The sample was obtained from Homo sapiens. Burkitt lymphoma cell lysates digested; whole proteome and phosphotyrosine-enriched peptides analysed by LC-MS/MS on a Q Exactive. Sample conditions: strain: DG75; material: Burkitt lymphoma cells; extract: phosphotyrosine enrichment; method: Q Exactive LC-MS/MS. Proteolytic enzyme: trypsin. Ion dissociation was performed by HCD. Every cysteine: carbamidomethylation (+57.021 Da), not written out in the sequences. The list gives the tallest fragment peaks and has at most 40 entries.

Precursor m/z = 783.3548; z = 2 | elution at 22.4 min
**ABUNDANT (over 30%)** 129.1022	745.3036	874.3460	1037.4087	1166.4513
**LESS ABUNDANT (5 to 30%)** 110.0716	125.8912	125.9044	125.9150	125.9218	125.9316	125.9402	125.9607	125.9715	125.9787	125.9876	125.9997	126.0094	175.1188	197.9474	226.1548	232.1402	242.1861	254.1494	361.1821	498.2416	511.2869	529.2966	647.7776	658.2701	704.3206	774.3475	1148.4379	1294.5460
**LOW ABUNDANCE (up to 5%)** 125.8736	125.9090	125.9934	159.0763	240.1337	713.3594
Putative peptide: GTLKEYESCHEGR
Conf.: almost certain
Mods: only the fixed ones
Calculated monoisotopic mass: 1564.6940 Da
Precursor mass error: +0.7 ppm
Backbone bonds with an ion: 11 of 12
Source protein: TNF receptor-associated factor 2 (TRAF2, Q12933)
Location: 116-128
Precursor neutral mass: 1564.695 Da
Residues the ladder does not order: G1-T2
Fragment ions: [(110.0716, "Imm-H"), (159.0763, "b2"), (175.1188, "y1"), (232.1402, "y2"), (242.1861, "int(LK)"), (254.1494, "b3-H2O"), (361.1821, "y3"), (498.2416, "y4"), (511.2869, "b5-H2O"), (529.2966, "b5"), (647.7776, "y10++"), (658.2701, "y5"), (704.3206, "y11++"), (745.3036, "y6"), (774.3475, "p-H2O++"), (874.3460, "y7"), (1037.4087, "y8"), (1148.4379, "y9-H2O"), (1166.4513, "y9"), (1294.5460, "y10")]